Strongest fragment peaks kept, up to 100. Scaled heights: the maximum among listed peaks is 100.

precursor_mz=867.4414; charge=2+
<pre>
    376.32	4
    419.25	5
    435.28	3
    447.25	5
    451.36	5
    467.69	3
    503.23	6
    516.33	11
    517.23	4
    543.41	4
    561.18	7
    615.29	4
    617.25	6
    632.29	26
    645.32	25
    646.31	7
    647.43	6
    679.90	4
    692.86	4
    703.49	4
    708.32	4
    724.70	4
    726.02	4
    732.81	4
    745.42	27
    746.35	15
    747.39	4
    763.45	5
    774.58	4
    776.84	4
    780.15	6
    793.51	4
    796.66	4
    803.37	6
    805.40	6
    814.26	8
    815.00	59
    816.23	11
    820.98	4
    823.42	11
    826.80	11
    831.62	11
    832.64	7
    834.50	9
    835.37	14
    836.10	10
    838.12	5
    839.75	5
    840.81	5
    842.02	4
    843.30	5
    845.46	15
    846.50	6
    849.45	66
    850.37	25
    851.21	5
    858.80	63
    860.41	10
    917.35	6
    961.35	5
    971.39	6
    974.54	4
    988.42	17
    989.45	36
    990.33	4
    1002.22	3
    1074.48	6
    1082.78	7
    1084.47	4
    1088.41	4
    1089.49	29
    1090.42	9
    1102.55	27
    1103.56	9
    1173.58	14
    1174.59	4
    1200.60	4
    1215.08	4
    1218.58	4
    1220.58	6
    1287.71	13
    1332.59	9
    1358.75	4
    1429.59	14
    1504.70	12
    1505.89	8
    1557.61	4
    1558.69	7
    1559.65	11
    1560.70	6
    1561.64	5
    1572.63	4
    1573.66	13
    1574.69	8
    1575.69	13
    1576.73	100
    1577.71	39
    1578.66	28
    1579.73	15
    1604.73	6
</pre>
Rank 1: (+304.21)-PNETNEIANANSR [0.99]
Formula: C64[13C]7H117N21[15N]2O27
Matched intensity: 37%
Backbone bonds with an ion: 11 of 12
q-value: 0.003
Protein match: Large ribosomal subunit protein eL19 (RPL19, P84098)
Species: Homo sapiens
Ions assigned:
447.25	y4+
516.33	b2+
517.23	b2+ 13C
561.18	y5+
615.29	y6-NH3+
617.25	a3+
632.29	y6+
645.32	b3+
646.31	b3+ 13C
745.42	y7+
746.35	b4+
747.39	b4+ 13C
843.30	b5-NH3+
858.80	p-H2O++
860.41	b5+
988.42	y9+
989.45	b6+
990.33	b6+ 13C
1084.47	b7-H2O+
1089.49	y10+
1090.42	y10+ 13C
1102.55	b7+
1103.56	b7+ 13C
1173.58	b8+
1174.59	b8+ 13C
1200.60	y11-H2O+
1218.58	y11+
1287.71	b9+
1332.59	y12+
1358.75	b10+
1559.65	b12+
1560.70	b12+ 13C

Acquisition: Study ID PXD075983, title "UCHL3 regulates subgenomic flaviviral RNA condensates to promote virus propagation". The sample originates from Homo sapiens. Biotin-labelled proteins captured on streptavidin magnetic beads, eluted by boiling, digested, TMT labelled, peptides fractionated; LC-MS/MS on Q Exactive Orbitrap. Recorded for this sample: strain: HEK293; material: streptavidin pulldown of cell lysate; extract: biotinylated proteins (BASU proximity labelling, streptavidin enrichment); mixed conditions: ZIKV sfRNA-BoxB or control RNA motif, Zika virus or mock infection. Proteins were proteolysed with trypsin. Which instrument and fragmentation? Q Exactive HF and CID. Low-resolution MS/MS; allow 0.5 m/z on fragment masses.